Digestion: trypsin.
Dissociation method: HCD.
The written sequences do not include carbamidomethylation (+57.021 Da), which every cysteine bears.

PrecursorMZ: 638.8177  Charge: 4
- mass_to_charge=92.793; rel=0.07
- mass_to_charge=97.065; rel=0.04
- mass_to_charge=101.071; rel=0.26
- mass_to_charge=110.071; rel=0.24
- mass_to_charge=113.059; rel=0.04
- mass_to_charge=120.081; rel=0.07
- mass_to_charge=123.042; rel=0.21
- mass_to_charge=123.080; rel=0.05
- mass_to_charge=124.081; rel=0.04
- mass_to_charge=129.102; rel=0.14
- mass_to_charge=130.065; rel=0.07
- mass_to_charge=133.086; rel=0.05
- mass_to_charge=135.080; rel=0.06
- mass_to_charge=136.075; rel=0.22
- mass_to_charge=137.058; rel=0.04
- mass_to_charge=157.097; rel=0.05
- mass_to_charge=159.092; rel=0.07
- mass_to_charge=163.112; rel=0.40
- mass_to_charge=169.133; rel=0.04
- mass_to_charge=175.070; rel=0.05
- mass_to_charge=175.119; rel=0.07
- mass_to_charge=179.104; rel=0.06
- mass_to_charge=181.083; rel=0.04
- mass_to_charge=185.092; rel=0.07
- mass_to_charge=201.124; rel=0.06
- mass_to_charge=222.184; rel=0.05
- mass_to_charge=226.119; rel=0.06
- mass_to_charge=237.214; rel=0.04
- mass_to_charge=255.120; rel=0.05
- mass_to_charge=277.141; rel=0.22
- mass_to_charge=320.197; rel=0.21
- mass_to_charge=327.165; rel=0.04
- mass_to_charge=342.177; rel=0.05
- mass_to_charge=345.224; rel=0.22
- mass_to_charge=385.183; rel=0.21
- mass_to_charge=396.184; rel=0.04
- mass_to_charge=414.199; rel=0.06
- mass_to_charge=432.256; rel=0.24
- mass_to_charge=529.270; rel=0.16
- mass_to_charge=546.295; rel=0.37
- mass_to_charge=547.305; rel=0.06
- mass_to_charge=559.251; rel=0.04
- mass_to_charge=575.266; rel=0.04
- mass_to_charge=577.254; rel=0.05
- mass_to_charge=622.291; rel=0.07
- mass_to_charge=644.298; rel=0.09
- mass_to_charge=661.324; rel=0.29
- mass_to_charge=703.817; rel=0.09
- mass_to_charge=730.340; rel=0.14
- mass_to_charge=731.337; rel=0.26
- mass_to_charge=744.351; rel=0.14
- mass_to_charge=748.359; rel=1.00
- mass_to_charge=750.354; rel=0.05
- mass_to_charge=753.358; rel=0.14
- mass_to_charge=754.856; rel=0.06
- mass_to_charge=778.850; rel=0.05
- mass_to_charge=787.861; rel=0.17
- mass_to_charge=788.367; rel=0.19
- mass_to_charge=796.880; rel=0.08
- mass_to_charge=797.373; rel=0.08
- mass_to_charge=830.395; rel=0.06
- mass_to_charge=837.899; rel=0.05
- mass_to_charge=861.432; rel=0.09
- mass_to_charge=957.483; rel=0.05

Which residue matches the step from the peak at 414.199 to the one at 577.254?
The residue matching the gap of 163.055 is tyrosine (Y), residue mass 163.063.

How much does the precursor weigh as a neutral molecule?
Applying (m/z − 1.00728) × 4 yields 2551.242 Da.

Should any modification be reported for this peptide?
No, none to report.

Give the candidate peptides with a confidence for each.
SPQTYMDGLLHYVSVISDNSGLR (prob. 0.99)

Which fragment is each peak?
101.071 is imm. Q | 110.071 is imm. H | 136.075 is imm. Y | 157.097 is a2 | 175.119 is y1 | 185.092 is b2 | 201.124 is internal-IS | 226.119 is internal-PQ | 327.165 is internal-PQT | 345.224 is y3 | 396.184 is b4-H2O | 414.199 is b4 | 432.256 is y4 | 529.270 is y5-NH3 | 546.295 is y5 | 559.251 is b5-H2O | 577.254 is b5 | 622.291 is b11++ | 644.298 is y6-NH3 | 661.324 is y6 | 703.817 is b12++ | 730.340 is y7-H2O | 731.337 is y7-NH3 | 744.351 is b13-H2O++ | 748.359 is y7 | 753.358 is b13++ | 787.861 is b14-H2O++ | 788.367 is b14-NH3++ | 796.880 is b14++ | 837.899 is b15-NH3++ | 861.432 is y8

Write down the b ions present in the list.
b2, b4, b5, b11, b12, b13 and b14.

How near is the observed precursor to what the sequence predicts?
Error in ppm: +1.6 (calculated m/z 638.8167).